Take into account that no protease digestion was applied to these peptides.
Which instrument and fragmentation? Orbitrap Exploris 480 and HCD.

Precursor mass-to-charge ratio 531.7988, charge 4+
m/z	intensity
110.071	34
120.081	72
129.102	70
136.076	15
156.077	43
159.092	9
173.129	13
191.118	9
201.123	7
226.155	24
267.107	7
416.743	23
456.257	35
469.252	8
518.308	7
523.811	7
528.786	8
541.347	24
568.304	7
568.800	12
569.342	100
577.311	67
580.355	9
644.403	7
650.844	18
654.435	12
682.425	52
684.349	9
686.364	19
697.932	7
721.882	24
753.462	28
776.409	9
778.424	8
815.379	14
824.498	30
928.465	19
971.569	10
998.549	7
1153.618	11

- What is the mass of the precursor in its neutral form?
  (m/z − 1.00728) × 4 = 2123.166 Da.

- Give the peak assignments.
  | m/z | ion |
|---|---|
| 156.08 | y1 +H |
| 469.25 | y4 +GKQ |
| 684.35 | y6 +NT |
| 815.38 | y7 +M |
| 928.47 | y8 +L |
| 528.79 | y9^2 +K |
| 1153.62 | y10 +P |
| 577.31 | y10^2 |
| 650.84 | y11^2 +F |
| 686.36 | y12^2 +A |
| 721.88 | y13^2 +A |
| 778.42 | y14^2 +L |
| 456.26 | b4 |
| 569.34 | b5 +L |
| 682.43 | b6 +L |
| 753.46 | b7 +A |
| 824.50 | b8 +A |
| 971.57 | b9 +F |
| 267.11 | y2-NH3 |
| 568.30 | y10-H2O^2 |
| 568.80 | y10-NH3^2 |
| 191.12 | b3-H2O^2 |
| 541.35 | a5 |
| 226.16 | internal-PK |
| 110.07 | immonium H |
| 120.08 | immonium F |

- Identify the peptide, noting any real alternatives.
  RIEGLLAAFPKLMNTGKQH 0.99

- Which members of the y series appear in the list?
  y1, y4, y6, y7, y8, y9, y10, y11, y12, y13 and y14.